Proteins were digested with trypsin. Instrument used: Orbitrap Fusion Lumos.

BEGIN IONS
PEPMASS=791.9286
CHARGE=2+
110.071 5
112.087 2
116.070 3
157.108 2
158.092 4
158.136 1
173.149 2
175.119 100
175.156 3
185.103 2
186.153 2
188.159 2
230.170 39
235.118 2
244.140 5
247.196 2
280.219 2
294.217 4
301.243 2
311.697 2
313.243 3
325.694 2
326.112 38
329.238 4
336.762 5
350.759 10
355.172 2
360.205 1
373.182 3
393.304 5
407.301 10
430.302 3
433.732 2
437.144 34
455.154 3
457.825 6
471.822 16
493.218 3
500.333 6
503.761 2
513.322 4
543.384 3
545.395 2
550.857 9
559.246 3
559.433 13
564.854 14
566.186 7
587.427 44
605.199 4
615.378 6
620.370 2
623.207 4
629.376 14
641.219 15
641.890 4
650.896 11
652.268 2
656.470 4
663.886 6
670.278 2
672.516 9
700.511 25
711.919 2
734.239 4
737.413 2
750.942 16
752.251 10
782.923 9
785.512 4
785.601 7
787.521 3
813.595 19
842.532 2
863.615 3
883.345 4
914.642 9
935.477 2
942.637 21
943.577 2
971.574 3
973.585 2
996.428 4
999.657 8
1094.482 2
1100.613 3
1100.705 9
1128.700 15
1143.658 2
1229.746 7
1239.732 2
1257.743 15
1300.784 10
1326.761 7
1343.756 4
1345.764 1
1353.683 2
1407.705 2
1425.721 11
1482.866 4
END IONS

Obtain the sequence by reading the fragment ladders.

The precursor has m/z 791.9286 and charge 2+, which gives a neutral mass of 1581.843 Da.

Take water plus a proton (19.018) as the start and read the y series from the C-terminus:
y1 175.119: +156.101 = R
y2 326.112: +150.993 = C(+47.98)
y3 455.154: +129.042 = E
y? 641.219: +186.065 = perhaps W, or A + D, or E + G (order unknown)
y? 883.345: +242.126 = perhaps E + L/I (order unknown)
y? 996.428: +113.083 = L/I
Whole peptide (MH+) minus the last y ion: 586.42 = K(+229.16) with the terminal +229.16

b series | from N-terminus | start H+ (1.007):
b1 587.427: +586.420 = K(+229.16) with the terminal +229.16
b2 700.511: +113.084 = L/I
b3 813.595: +113.084 = L/I
b4 942.637: +129.042 = E
b5 999.657: +57.020 = G
b6 1128.700: +129.043 = E
b7 1257.743: +129.043 = E
Beyond the last b ion, up to the whole peptide (MH+, less water): 307.10 = perhaps C(+57.02) + F (order unknown)

The matching sequence is (tmt)-K(tmt)LLEGEEC(triox)R, which has a calculated mass of 1581.844 Da. The masses do not tell L from I, so that choice is not read from the ladders.

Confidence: 0.90
Matched peaks: 112.09 [imm R-17] | 157.11 [y1-18] | 158.09 [y1-17] | 175.12 [y1] | 230.17 [tag ion] | 326.11 [y2] | 437.14 [y3-18] | 455.15 [y3] | 471.82 [b4^2] | 500.33 [b5^2] | 559.43 [a1] | 564.85 [b6^2] | 566.19 [y4-18] | 587.43 [b1] | 620.37 [b7-18^2] | 623.21 [y5-18] | 629.38 [b7^2] | 641.22 [y5] | 672.52 [a2] | 700.51 [b2] | 752.25 [y6-18] | 782.92 [precursor-18^2] | 785.60 [a3] | 813.60 [b3] | 883.35 [y7] | 914.64 [a4] | 942.64 [b4] | 996.43 [y8] | 999.66 [b5] | 1100.71 [a6] | 1128.70 [b6] | 1229.75 [a7] | 1239.73 [b7-18] | 1257.74 [b7]